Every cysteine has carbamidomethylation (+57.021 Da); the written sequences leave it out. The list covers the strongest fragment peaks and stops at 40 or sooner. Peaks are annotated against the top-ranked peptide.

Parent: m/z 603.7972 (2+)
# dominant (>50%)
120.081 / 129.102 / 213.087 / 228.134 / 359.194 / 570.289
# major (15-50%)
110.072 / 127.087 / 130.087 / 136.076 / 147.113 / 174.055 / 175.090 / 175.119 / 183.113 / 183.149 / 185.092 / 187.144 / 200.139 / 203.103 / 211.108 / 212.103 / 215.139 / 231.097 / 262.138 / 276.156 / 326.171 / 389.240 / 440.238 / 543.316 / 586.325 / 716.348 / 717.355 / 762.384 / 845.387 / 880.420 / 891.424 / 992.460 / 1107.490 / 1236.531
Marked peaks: 147.113 is y1 +K | 262.138 is y2 +D | 359.194 is y3 +P | 570.289 is y5 +PN | 717.355 is y6 +F | 880.420 is y7 +Y | 213.087 is b2 +DP | 326.171 is b3 +L | 129.102 is y1-18 | 130.087 is y1-17 | 185.092 is a2 | 212.103 is int(PN) | 120.081 is imm. F | 136.076 is imm. Y
Likeliest peptide: DPLYFPNPDK isolated at M+1
Posterior probability: 0.90
Close rivals: none
Mods: none | Theoretical neutral mass: 1204.5764 Da | Intensity explained: 48% | Neutral mass: 1205.580 Da (M+1 peak) | Residues the ladder does not order: D1-P2, P6-N7

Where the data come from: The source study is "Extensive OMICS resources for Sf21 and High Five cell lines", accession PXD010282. Species in the dataset: Spodoptera frugiperda and Trichoplusia ni. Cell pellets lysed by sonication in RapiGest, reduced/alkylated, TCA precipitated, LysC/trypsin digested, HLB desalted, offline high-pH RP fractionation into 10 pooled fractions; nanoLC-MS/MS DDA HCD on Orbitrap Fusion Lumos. Conditions of this sample: strain: Sf21; material: cells; extract: tryptic peptides, high pH reversed-phase prefractionated; method: MaxQuant Andromeda peak list, HCD FTMS. Digestion: trypsin. The software merged each recognised isotope cluster into one peak at charge 1.